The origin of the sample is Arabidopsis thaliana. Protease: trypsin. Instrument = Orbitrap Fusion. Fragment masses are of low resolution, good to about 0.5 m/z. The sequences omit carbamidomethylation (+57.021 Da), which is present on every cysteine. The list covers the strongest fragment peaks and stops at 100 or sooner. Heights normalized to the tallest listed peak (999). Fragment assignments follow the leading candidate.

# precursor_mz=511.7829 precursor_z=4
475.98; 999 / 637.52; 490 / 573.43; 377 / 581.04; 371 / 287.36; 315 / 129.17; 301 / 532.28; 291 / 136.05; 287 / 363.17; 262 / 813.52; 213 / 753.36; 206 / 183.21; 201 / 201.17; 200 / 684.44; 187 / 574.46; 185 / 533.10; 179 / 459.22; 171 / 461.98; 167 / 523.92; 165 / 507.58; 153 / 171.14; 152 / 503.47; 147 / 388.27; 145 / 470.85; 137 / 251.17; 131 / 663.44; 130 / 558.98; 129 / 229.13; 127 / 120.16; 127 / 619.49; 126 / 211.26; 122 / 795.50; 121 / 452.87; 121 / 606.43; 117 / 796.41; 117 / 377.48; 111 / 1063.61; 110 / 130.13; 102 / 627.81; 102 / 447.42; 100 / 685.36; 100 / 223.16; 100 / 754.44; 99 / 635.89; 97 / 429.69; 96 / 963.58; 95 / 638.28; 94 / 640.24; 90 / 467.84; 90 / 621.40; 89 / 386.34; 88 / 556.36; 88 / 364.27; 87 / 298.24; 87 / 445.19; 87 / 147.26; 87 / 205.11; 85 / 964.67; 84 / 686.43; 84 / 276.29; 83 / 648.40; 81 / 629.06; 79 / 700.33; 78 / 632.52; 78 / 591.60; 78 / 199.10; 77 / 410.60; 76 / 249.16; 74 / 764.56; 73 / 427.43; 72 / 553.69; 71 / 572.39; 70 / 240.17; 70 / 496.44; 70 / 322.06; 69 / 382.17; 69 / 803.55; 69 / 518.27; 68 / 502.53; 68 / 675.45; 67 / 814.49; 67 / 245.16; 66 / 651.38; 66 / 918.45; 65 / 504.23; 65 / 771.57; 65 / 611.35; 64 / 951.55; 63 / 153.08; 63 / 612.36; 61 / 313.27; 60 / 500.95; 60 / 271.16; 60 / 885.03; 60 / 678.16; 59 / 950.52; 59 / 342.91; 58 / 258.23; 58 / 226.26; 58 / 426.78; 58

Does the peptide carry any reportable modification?
None.

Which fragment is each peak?
y1 +K 147.26
y2 +E 276.29
y3 +S 363.17
y5 +PL 573.43
y5++ 287.36
y7 +PT 771.57
b4++ 251.17
b6 +QA 700.33
b7 +I 813.52
b8 +H 950.52
b8++ 475.98
b9 +I 1063.61
b9++ 532.28
b10++ +P 581.04
b11++ +L 637.52
b16++ 885.03
y2-H2O 258.23
y5-NH3 556.36
y7-H2O 753.36
b2-NH3 240.17
b5-H2O 611.35
b7-H2O 795.50
a2 229.13
y1-H2O or b2++ 129.17
b3 or y7++ 386.34
precursor-H2O++++ 507.58
y3 13C 364.27
y5 13C 574.46
y7-H2O 13C 754.44
b7 13C 814.49

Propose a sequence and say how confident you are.
KQEDQAIHIPLPTPLSEK (99%)